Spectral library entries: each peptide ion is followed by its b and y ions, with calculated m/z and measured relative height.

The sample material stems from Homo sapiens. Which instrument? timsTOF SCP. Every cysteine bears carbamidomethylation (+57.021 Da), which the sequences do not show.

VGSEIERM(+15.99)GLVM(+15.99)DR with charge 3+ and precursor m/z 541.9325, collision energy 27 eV
373.1718 26.39 b4 / 437.1813 47.85 y3 /
488.2318 38.65 b9^2 / 505.2495 42.94 y8^2 /
536.2497 17.18 y4 / 594.3081 60.74 b11^2 /
626.3129 55.22 y10^2 / 649.3338 14.11 y5 /
706.3552 37.43 y6 / 734.3502 33.13 y12^2 /
762.8609 100.00 y13^2

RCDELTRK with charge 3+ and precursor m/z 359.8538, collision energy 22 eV
317.1390 89.99 b2 / 404.2616 74.56 y3 /
432.1660 51.81 b3 / 517.3456 30.91 y4 /
561.2086 100.00 b4 / 646.3882 27.27 y5

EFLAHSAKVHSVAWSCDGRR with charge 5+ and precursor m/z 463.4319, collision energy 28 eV
252.1379 42.07 y4^2 / 388.2415 8.41 y3 /
468.7089 59.81 y7^2 / 503.2685 48.61 y4 /
504.2274 100.00 y8^2 / 553.7617 71.97 y9^2 /
597.2776 97.22 y10^2 / 598.2984 54.20 b5 /
663.2991 8.41 y5 / 665.8071 54.20 y11^2 /
715.3413 69.14 y12^2 / 858.4233 57.03 y15^2

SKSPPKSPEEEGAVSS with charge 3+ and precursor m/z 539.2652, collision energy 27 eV
193.0819 5.45 y2 / 216.1343 16.06 b2 /
303.1663 7.57 b3 / 313.1870 8.48 b6^2 /
400.2191 23.94 b4 / 469.7507 19.09 b9^2 /
497.2718 13.64 b5 / 534.2720 34.84 b10^2 /
560.2618 11.52 y11^2 / 598.7933 16.97 b11^2 /
625.3668 12.43 b6 / 627.3041 39.40 b12^2 /
662.8226 100.00 b13^2 / 678.2941 10.91 y7 /
712.3568 18.18 b14^2 / 712.3988 13.64 b7 /
755.8728 11.82 b15^2 / 809.4516 11.21 b8

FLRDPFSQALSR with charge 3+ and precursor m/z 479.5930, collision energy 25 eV
262.1510 52.05 y2 / 266.6476 46.29 b4^2 /
315.1739 50.39 b5^2 / 375.2350 50.39 y3 /
432.2242 76.03 b7^2 / 446.2722 96.68 y4 /
532.2878 41.33 b4 / 574.3307 98.34 y5 /
588.8096 46.29 y10^2 / 629.3406 33.89 b5 /
661.3628 100.00 y6 / 776.4090 27.27 b6 /
808.4312 45.46 y7 / 863.4410 34.72 b7 /
991.4996 18.18 b8

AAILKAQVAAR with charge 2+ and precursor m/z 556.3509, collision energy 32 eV
256.1656 47.92 b3 / 369.2496 63.53 b4 /
416.2616 68.75 y4 / 615.3573 100.00 y6 /
743.4523 46.88 y7 / 856.5363 63.53 y8

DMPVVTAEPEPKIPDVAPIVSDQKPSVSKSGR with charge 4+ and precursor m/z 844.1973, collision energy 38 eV
247.0747 51.51 b2 / 344.1275 57.47 b3 /
443.1959 85.06 b4 / 447.2674 38.79 y4 /
534.2994 35.82 y5 / 537.3067 100.00 y10^2 /
542.2643 33.59 b5 / 633.3679 29.10 y6 /
638.3362 35.82 y12^2 / 643.3120 39.55 b6 /
687.8704 44.02 y13^2 / 714.3491 51.51 b7 /
720.3999 41.04 y7 / 792.9388 41.04 y15^2 /
817.4526 27.61 y8 / 828.4574 19.40 y16^2 /
843.3917 14.18 b8 / 877.9916 83.59 y17^2 /
935.5051 53.71 y18^2 / 940.4445 8.21 b9 /
945.5476 32.84 y9 / 984.0314 20.15 y19^2 /
1040.5735 45.53 y20^2 / 1050.0583 39.55 b20^2 /
1069.4871 36.57 b10 / 1073.6062 29.86 y10 /
1153.1473 19.40 y22^2

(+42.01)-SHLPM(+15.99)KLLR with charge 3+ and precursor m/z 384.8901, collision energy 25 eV
265.1947 55.66 y4^2 / 267.1088 87.11 b2 /
288.2030 37.92 y2 / 338.7124 56.45 y5^2 /
380.1928 100.00 b3 / 387.2387 58.89 y6^2 /
401.2871 93.55 y3 / 477.2456 37.08 b4 /
512.3102 85.50 y8^2 / 529.3820 70.95 y4 /
624.2810 54.05 b5 / 676.4174 21.78 y5 /
773.4702 25.00 y6